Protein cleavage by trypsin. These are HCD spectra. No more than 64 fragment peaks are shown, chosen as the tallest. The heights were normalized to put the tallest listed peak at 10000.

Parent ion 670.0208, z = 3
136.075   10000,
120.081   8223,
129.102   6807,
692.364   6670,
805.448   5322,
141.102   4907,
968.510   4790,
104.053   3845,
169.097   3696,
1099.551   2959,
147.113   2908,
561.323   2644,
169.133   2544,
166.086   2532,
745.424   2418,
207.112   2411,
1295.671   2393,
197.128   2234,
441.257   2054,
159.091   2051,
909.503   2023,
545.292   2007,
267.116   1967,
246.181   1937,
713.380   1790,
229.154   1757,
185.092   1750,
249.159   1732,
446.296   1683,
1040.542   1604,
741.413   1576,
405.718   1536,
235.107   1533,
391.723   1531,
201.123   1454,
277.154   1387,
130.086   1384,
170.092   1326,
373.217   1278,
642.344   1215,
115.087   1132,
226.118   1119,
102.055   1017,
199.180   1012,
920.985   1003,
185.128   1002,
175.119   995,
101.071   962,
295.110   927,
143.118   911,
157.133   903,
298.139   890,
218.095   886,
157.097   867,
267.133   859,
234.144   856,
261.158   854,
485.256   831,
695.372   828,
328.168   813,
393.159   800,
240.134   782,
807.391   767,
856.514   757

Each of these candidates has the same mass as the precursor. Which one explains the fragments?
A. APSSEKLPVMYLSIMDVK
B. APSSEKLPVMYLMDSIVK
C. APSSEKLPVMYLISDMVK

The answer is B. Ion types: b and y; matched: 12 for A, 14 for B and 12 for C.

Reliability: 99%
Peak assignments:
- immonium E, 102.06
- immonium M, 104.05
- y1-H2O, 129.10
- y1-NH3, 130.09
- immonium Y, 136.08
- a2, 141.10
- y1, 147.11
- int PS-CO, 157.10
- b2, 169.10
- int PV-CO, 169.13
- int PS, 185.09
- int PV, 197.13
- int SI, 201.12
- y2-NH3, 229.15
- y2, 246.18
- int YL-CO, 249.16
- int MY-CO, 267.12
- int YL, 277.15
- int MY, 295.11
- int PVM, 328.17
- b8 2+, 405.72
- y4, 446.30
- y5, 561.32
- int PSSEKL, 642.34
- y6, 692.36
- b7-H2O, 695.37
- b7, 713.38
- y7, 805.45
- b9, 909.50
- y8, 968.51
- b10, 1040.54
- y9, 1099.55
- y11, 1295.67